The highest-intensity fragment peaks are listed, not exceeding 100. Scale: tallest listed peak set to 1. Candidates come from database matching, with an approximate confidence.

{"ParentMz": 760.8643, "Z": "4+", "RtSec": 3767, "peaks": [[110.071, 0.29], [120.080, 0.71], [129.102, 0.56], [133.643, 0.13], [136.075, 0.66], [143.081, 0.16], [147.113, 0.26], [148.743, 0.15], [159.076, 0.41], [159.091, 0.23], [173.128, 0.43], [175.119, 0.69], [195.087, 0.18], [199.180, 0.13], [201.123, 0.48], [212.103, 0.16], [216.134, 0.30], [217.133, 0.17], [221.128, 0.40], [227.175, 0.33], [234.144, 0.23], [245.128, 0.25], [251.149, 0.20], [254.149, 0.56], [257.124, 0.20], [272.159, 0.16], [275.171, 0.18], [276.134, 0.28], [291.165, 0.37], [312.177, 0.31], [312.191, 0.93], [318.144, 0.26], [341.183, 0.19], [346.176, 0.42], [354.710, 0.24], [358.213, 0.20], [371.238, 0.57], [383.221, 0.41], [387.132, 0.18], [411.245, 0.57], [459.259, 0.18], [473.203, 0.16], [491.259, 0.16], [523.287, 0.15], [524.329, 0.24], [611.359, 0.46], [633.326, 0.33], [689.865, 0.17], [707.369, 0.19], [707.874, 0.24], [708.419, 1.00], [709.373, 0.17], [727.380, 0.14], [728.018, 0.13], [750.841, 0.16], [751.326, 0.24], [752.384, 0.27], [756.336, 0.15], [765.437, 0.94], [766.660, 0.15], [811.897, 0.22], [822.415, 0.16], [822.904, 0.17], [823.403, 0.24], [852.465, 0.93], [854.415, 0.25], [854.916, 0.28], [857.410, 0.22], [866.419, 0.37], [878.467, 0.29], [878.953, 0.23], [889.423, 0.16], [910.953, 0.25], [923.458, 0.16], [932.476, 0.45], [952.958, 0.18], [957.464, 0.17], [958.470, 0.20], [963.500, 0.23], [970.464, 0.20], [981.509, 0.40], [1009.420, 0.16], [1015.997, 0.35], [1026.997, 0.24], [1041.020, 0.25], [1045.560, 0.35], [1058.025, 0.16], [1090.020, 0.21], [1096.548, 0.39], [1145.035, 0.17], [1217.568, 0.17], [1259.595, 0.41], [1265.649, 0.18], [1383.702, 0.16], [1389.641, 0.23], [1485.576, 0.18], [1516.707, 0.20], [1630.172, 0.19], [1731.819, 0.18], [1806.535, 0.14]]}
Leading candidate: ASLSTFQQM[+15.9949]WISKQEYDESGPSIVHR
Reliability: almost certain
Mods: oxidation on M9 | Chemical formula: C133H202N36O44S | Calculated monoisotopic mass: 3039.4396 Da | Precursor error: -3.8 ppm | Bonds covered: 18 of 25 | Residues the ladder does not order: A1-S2, S4-F6, Q7-M9, W10-I11, Q14-E15
Ion assignments:
- imm. H, 110.071
- imm. F, 120.080
- imm. Y, 136.075
- b2, 159.076
- imm. W, 159.091
- int. SL-CO, 173.128
- y1, 175.119
- int. SL, 201.123
- int. SK, 216.134
- b3-H2O, 254.149
- int. QQ, 257.124
- b3, 272.159
- int. FQ, 276.134
- y2, 312.177
- b4-H2O, 341.183
- y6 2+, 354.710
- y7 2+, 383.221
- y3, 411.245
- y9 2+, 491.259
- y4, 524.329
- y5, 611.359
- y6, 708.419
- y7, 765.437
- y14 2+, 822.904
- y14 2+ iso1, 823.403
- y8, 852.465
- y15-H2O 2+, 857.410
- y15 2+, 866.419
- y9-H2O, 963.500
- y9, 981.509
- y17 2+, 1015.997
- y10, 1096.548
- y19-NH3 2+, 1145.035
- y20 2+, 1217.568
- y11, 1259.595
- y13, 1516.707
- y15, 1731.819

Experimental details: Taxon: Homo sapiens. The sample: clinical group: histologically normal; time: adult; material: frontal cortex; extract: basic reversed-phase peptide fractionation; method: basic reversed-phase fractionation, LTQ Orbitrap Elite; fraction: 07. Dissociation method: HCD.